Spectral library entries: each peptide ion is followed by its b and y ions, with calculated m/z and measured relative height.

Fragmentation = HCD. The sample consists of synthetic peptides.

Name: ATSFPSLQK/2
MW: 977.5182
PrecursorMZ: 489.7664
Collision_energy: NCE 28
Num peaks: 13
147.113 6 y1
173.092 25 b2
260.124 2 b3
275.171 6 y2
286.674 14 y5²⁺
360.208 4 y6²⁺
388.255 4 y3
454.248 2 y8²⁺
475.287 5 y4
572.340 100 y5
719.409 21 y6
806.441 62 y7
907.488 3 y8

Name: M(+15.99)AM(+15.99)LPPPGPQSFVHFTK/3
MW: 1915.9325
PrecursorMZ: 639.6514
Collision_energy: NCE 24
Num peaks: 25
219.080 8 b2
248.160 2 y2
366.115 17 b3
395.229 2 y3
479.199 16 b4
532.288 3 y4
545.788 13 y9²⁺
574.298 2 y10²⁺
576.252 7 b5
622.825 5 y11²⁺
631.356 2 y5
671.351 16 y12²⁺
673.305 2 b6
719.878 100 y13²⁺
776.420 13 y14²⁺
778.425 3 y6
827.379 6 b8
849.937 8 y15²⁺
865.457 7 y7
885.456 2 y16²⁺
993.515 1 y8
1090.568 3 y9
1147.589 5 y10
1244.642 6 y11
1341.695 2 y12

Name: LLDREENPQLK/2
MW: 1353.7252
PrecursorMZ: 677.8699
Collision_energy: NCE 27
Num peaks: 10
147.113 29 y1
260.197 43 y2
485.308 43 y4
507.272 29 y8²⁺
548.275 43 b9²⁺
604.817 29 b10²⁺
756.389 29 b6
870.432 100 b7
1095.543 57 b9
1208.627 43 b10

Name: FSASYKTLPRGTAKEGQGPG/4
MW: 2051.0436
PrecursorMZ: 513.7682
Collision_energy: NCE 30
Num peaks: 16
173.092 16 y2
230.114 8 y3
235.108 7 b2
553.965 3 y16³⁺
577.799 10 y12²⁺
582.976 11 y17³⁺
606.655 33 y18³⁺
627.327 4 b18³⁺
634.341 6 y13²⁺
635.666 100 y19³⁺
655.349 3 b12²⁺
684.865 20 y14²⁺
690.867 3 b13²⁺
748.913 7 y15²⁺
830.444 3 y16²⁺
873.960 4 y17²⁺

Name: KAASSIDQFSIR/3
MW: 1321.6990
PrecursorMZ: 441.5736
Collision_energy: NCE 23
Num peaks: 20
175.119 8 y1
188.121 1 y3²⁺
261.655 11 y4²⁺
271.176 7 b3
279.666 3 b6²⁺
288.203 12 y2
325.685 7 y5²⁺
337.179 14 b7²⁺
358.208 5 b4
375.235 91 y3
383.198 11 y6²⁺
401.209 7 b8²⁺
445.241 56 b5
474.743 3 b9²⁺
522.303 100 y4
558.325 53 b6
650.362 34 y5
673.352 34 b7
765.389 35 y6
801.410 30 b8

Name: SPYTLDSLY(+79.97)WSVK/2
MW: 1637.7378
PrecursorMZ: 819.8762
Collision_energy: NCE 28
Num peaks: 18
147.113 14 y1
185.092 33 b2
246.181 5 y2
333.213 7 y3
348.155 29 b3
449.203 33 b4
519.293 17 y4
562.287 5 b5
677.314 6 b6
762.322 27 y5
764.346 4 b7
776.360 30 y12²⁺
875.406 20 y6
962.438 62 y7
1077.465 100 y8
1190.549 68 y9
1291.597 78 y10
1454.660 29 y11

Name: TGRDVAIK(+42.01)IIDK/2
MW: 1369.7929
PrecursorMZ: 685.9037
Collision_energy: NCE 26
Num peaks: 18
147.113 67 y1
262.140 80 y2
315.178 5 b3
375.224 64 y3
430.204 8 b4
442.253 95 b8²⁺
488.308 28 y4
498.795 52 b9²⁺
555.338 7 b10²⁺
600.310 6 b6
612.851 5 b11²⁺
658.413 32 y5
713.394 56 b7
842.535 7 y7
883.500 88 b8
996.584 100 b9
1109.668 84 b10
1224.695 95 b11

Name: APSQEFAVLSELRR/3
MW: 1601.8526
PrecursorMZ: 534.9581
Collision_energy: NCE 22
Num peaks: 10
169.097 14 b2
256.129 3 b3
384.188 3 b4
472.288 3 y8²⁺
513.230 2 b5
545.822 13 y9²⁺
610.343 21 y10²⁺
674.373 17 y11²⁺
717.889 100 y12²⁺
766.415 16 y13²⁺

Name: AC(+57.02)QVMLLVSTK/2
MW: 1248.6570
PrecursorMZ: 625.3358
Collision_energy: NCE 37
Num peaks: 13
147.113 31 y1
232.075 86 b2
248.160 26 y2
335.193 100 y3
360.134 35 b3
434.261 56 y4
459.202 11 b4
547.345 50 y5
660.429 38 y6
703.327 4 b6
791.470 75 y7
890.538 45 y8
1018.597 28 y9

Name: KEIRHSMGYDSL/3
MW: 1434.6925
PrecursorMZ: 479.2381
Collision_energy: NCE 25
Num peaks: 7
132.102 29 y1
219.134 16 y2
441.734 3 b7²⁺
470.245 5 b8²⁺
551.777 13 b9²⁺
609.290 71 b10²⁺
652.806 100 b11²⁺